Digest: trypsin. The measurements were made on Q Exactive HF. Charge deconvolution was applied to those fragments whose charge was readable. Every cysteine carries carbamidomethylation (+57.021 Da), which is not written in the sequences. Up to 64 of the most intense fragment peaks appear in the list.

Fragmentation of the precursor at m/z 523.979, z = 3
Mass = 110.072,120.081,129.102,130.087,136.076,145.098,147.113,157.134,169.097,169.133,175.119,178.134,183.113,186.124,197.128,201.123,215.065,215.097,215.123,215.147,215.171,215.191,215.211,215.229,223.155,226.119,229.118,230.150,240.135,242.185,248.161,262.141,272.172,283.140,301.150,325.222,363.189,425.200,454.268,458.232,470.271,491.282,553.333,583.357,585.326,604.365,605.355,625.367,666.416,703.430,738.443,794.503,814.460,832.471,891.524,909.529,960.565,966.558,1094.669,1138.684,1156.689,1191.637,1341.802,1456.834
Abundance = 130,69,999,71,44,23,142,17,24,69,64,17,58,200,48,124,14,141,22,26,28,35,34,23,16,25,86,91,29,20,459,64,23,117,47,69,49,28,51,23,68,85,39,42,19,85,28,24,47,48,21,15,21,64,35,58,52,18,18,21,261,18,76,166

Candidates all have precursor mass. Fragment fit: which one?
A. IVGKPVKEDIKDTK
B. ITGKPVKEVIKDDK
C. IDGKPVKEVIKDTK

Answer: C, IDGKPVKEVIKDTK. Looking at matched b and y ions, we get 7 for A, 3 for B and 14 for C.

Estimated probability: 0.99
Interpreted peaks: 147.11 -> y1+, 248.16 -> y2+, 363.19 -> y3+, 491.28 -> y4+, 604.37 -> y5+, 703.43 -> y6+, 832.47 -> y7+, 960.57 -> y8+, 1156.69 -> y10+, 1341.80 -> y12+, 1456.83 -> y13+, 229.12 -> b2+, 738.44 -> b7+, 966.56 -> b9+, 129.10 -> y1-H2O+, 130.09 -> y1-NH3+, 230.15 -> y2-H2O+, 814.46 -> y7-H2O+, 1138.68 -> y10-H2O+, 201.12 -> a2+, 301.15 -> internal DGK, 325.22 -> internal KPV, 553.33 -> internal PVKEV, 666.42 -> internal PVKEVI